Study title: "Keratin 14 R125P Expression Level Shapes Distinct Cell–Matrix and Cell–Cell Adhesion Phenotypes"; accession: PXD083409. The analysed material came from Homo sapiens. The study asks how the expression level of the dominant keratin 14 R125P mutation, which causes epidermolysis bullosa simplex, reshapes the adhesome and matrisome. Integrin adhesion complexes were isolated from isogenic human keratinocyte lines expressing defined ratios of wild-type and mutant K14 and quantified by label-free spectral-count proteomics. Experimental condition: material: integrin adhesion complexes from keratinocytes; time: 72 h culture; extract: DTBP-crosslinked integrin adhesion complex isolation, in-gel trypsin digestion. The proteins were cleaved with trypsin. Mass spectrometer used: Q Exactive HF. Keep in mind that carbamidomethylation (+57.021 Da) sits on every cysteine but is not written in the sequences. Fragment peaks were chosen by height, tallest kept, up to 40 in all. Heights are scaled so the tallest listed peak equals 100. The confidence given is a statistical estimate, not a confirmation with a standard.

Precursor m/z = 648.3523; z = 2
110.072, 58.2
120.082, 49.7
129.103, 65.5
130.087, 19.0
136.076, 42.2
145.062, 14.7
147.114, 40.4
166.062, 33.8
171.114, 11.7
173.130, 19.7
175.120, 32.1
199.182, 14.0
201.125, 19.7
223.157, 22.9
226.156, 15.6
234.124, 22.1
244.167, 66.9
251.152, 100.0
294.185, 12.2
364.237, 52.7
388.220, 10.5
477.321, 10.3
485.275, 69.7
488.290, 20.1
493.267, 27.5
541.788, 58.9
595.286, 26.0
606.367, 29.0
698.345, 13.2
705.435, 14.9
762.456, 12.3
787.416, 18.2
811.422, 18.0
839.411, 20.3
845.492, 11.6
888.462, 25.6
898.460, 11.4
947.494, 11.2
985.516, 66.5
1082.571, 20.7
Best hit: IHFNWLPPSGK, probability 99%
PTMs: none
Molecular formula: C63H90N16O14
Precursor mass error: +6.0 ppm
Matched intensity: 39%
Bond coverage: 5 of 10
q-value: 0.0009
Source protein: Integrin beta-4 (ITGB4, P16144)
Species: Homo sapiens
Order not shown by the fragments: I1-H2, F3-W5, P8-G10
Annotation: 147.114: y1, 388.220: y4, 485.275: y5, 251.152: b2, 698.345: b5, 811.422: b6, 129.103: y1-H2O, 130.087: y1-NH3, 223.157: a2, 110.072: immonium H, 120.082: immonium F